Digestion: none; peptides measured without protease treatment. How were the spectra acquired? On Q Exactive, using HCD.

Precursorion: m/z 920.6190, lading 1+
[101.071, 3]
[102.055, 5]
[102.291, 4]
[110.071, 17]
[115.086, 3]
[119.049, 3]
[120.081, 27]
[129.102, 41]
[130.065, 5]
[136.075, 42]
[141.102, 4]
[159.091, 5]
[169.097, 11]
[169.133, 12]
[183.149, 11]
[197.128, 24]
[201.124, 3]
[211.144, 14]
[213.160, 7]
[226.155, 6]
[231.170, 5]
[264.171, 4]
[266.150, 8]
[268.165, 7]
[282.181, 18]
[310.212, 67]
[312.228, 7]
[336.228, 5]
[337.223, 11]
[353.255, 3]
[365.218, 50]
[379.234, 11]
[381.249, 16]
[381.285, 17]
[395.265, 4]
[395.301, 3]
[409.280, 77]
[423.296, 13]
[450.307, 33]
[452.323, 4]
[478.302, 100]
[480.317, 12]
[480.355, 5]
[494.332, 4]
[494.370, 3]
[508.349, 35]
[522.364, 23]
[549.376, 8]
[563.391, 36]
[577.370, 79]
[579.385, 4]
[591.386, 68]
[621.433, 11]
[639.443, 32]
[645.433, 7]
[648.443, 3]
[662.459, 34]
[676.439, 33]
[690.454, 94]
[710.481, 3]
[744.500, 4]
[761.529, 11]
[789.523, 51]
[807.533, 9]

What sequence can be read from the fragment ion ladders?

Precursor m/z 920.6190, charge 1+, neutral mass 919.612 Da.

In the y series, reading runs from the C-terminus and begins at water plus a proton (19.018):
y2 231.170: +212.152 = a gap consistent with L/I + V
y(n) 639.443: +408.273 = unidentified residues
y(n) 710.481: +71.038 = A
y(n) 807.533: +97.052 = P
Mass difference, last y ion to MH+: 113.09 = L/I

From the N-terminus, the b series, with one proton (1.007) as its origin:
b2 211.144: +210.137 = a gap consistent with L/I + P
b3 282.181: +71.037 = A
b4 379.234: +97.053 = P
b5 478.302: +99.068 = V
b6 591.386: +113.084 = L/I
b7 690.454: +99.068 = V
b8 789.523: +99.069 = V
Difference between MH+ less water and the last b ion: 113.09 = L/I

Result: LPAPVLVVL, 919.611 Da (calculated). The masses do not tell L from I, so that choice is not read from the ladders.

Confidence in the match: 99%
Assignments: 231.170: y2, 639.443: y6, 710.481: y7, 807.533: y8, 211.144: b2, 282.181: b3, 379.234: b4, 478.302: b5, 591.386: b6, 690.454: b7, 789.523: b8, 213.160: y2-H2O, 312.228: y3-H2O, 183.149: a2, 450.307: a5, 563.391: a6, 662.459: a7, 761.529: a8, 266.150: internal PAP, 268.165: internal APV, 310.212: internal PVL, 365.218: internal PAPV, 381.249: internal APVL, 409.280: internal PVLV, 508.349: internal PVLVV, 577.370: internal PAPVLV